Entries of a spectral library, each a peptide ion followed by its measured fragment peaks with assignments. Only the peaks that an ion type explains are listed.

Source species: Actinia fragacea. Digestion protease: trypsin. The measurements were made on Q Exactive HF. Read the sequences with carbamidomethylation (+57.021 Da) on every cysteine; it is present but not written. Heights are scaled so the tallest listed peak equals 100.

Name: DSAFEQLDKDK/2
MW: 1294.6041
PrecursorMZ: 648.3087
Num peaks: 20
101.071 45 imm(Q)
120.080 73 imm(F)
129.102 77 y1-H2O
130.086 26 y1-NH3
147.112 59 y1
175.071 36 a2
185.055 64 b2-H2O
203.065 47 b2
256.092 100 b3-H2O
262.139 20 y2
274.102 57 b3
390.232 38 y3
505.259 33 y4
511.760 28 y8 2+
547.276 21 y9 2+
618.342 34 y5
746.399 36 y6
857.436 20 y7-H2O
875.442 81 y7
1022.511 65 y8
Reliability: very strong

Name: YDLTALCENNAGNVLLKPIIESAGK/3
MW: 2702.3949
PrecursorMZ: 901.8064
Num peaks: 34
129.102 28 y1-H2O
136.075 55 imm(Y)
187.143 12 int(LT-CO)
204.134 20 y2
215.137 16 int(LT)
251.101 14 a2
279.097 76 b2
362.202 30 y4
392.179 17 b3
475.216 27 b4-H2O
491.242 22 y5
493.232 15 b4
546.252 29 b5-H2O
564.265 18 b5
604.326 20 y6
659.340 15 b6-H2O
677.355 34 b6
814.464 100 y8
869.491 23 y17 2+
869.991 31 y17 2+ isotope
934.010 28 y18 2+
934.507 39 y18 2+ isotope
942.554 43 y9
1005.513 26 y19-NH3 2+
1014.029 55 y19 2+
1055.641 23 y10
1070.573 58 y20 2+
1097.576 24 y21-NH3 2+
1106.083 38 y21 2+
1156.613 18 y22 2+
1168.715 56 y11
1270.671 14 y24 2+
1438.856 18 y14
1439.859 19 y14 isotope
Reliability: very strong